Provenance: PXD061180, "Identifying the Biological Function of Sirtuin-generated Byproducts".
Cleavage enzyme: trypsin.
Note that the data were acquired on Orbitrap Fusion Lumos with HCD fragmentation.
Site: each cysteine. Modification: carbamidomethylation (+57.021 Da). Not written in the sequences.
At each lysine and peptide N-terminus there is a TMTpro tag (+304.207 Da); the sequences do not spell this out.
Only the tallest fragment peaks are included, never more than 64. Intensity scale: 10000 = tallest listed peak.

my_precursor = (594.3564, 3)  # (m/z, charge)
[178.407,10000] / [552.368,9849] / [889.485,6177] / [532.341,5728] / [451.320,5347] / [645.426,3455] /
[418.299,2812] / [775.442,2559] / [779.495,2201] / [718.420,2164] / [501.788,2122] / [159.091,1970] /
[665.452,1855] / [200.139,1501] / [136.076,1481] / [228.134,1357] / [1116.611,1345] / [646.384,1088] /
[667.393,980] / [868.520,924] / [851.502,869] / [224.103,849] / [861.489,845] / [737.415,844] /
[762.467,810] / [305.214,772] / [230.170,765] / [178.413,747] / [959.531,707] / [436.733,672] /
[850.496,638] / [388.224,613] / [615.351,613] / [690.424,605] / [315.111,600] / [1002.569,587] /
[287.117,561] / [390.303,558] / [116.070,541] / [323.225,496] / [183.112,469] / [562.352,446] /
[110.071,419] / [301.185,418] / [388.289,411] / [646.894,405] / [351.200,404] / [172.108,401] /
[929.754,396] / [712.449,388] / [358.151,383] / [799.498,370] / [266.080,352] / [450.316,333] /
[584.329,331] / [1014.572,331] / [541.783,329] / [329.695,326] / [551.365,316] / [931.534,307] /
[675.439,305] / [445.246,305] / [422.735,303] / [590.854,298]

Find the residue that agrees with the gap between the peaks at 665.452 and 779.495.
Taking the difference yields 114.043, in agreement with asparagine (N), residue mass 114.043.

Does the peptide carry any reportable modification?
None.

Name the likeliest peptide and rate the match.
INWGNLNITK, probability 0.99

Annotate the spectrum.
y1: 451.32
y2: 552.37
y3: 665.45
y4: 779.50
b1: 418.30
b2: 532.34
b3: 718.42
b4: 775.44
b5: 889.49
b6: 1002.57
b7: 1116.61
y4-NH3: 762.47
a1: 390.30
a3: 690.42
a5: 861.49
internal-NL-CO: 200.14
internal-NL: 228.13
internal-NWG: 358.15
imm(W): 159.09
intact tag: 305.21

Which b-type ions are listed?
b1, b2, b3, b4, b5, b6 and b7.

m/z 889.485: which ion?
m/z 889.485 = b5; the first 5 residues (INWGN), charge 1+.

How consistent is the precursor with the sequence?
By calculation the m/z is 594.3570, which means an error of -1.1 ppm.